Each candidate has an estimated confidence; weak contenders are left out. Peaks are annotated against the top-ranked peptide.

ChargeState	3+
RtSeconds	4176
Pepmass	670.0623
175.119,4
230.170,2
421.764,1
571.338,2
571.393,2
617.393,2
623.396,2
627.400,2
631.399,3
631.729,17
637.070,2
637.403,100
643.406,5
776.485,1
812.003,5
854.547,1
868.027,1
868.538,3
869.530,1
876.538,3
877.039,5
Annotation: y1+ 175.119; cleaved tag 230.170; y7++ 421.764; y10++ 571.338; y5+ 571.393; parent-H3PO4+++ 637.403; b10-H3PO4++ 776.485; b11-H3PO4++ 812.003; b12-H3PO4++ 868.538
Rank 1: [TMT6plex]-K[TMT6plex]LS[Phospho]GLERDVLAIR - 0.99
Modifications: a TMT 6/10/11-plex tag on the N-terminus, a TMT 6/10/11-plex tag on K1 and phosphorylation on S3
Calculated monoisotopic mass: 2007.1648 Da
Mass error: +0.2 ppm
Intensity explained: 74%
Bonds covered: 4 of 12
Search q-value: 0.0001
Organism: Mus musculus
Precursor neutral mass: 2007.165 Da
Residues the ladder does not order: K1-S3, G4-E6, R7-D8, V9-I12

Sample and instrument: The sample was taken from Mus musculus. Experimental condition: strain: C57BL/6J; material: quadriceps muscle; extract: TiO2 phosphopeptide enrichment (acetyl-lysine flow-through); sex: male; mixed groups: young, aged, aged + Corylin, pooled reference. Digestion enzyme: trypsin. Instrument of acquisition: Orbitrap Fusion Lumos.